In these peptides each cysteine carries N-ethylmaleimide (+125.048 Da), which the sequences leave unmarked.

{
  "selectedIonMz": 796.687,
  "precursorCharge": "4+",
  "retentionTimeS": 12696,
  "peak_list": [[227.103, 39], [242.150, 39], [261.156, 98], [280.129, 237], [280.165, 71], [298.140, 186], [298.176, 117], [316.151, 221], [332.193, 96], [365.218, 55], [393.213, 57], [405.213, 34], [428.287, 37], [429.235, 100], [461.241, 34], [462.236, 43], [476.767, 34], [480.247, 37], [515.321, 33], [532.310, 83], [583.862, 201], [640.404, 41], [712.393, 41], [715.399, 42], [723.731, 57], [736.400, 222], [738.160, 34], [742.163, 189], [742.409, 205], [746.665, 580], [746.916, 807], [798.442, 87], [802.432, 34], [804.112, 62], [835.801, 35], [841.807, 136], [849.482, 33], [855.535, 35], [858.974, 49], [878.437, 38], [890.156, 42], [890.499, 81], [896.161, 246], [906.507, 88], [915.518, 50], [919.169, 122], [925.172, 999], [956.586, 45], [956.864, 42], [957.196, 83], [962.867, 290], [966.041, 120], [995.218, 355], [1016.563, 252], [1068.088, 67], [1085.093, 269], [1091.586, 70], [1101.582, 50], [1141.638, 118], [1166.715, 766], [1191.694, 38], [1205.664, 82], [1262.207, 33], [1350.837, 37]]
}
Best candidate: EAPLSYIQLHTTLIRDQIGQGLGFSIAGGK
Probability: 99%
Could also be: -
Modified residues: none
Molecular formula: C143H231N39O43
Calculated mass: 3182.7088 Da
Intensity explained: 68%
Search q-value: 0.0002
Neutral mass: 3182.719 Da
Stretches of unproven order: E1-A2, R15-I18, G19-Q20, G23-F24, S25-I26, G28-K30
Fragment ions:
y26^3: 925.172
y28^4 isotope: 746.916
y28^4: 746.665
y28^3: 995.218
y27^3: 962.867
y21^2: 1085.093
y20^2: 1016.563
y25^3: 896.161
b3-18: 280.129
y8: 736.400
b3: 298.140
y24^3: 841.807
y19^2: 966.041
y22^2: 1141.638
internal-PLS: 298.176
y3: 261.156
y4: 332.193
y10: 906.507
y6: 532.310
y23^2: 1205.664
internal-PLS-18: 280.165
y12: 1091.586
y23^3: 804.112
y21^3: 723.731
b4-18: 393.213
y18^2: 915.518
y17^2: 858.974
internal-IQ: 242.150
b5-18: 480.247
y16^2: 802.432
internal-YIQ: 405.213
internal-PLSY: 461.241
y24^2: 1262.207
y9: 849.482

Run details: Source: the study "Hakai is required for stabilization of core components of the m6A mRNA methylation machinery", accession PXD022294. Sample origin: Drosophila melanogaster. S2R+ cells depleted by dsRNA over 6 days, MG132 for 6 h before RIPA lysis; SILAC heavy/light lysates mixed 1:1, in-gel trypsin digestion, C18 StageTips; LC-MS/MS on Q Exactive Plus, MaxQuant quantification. Proteins were digested with trypsin. These are HCD spectra acquired on Q Exactive Plus.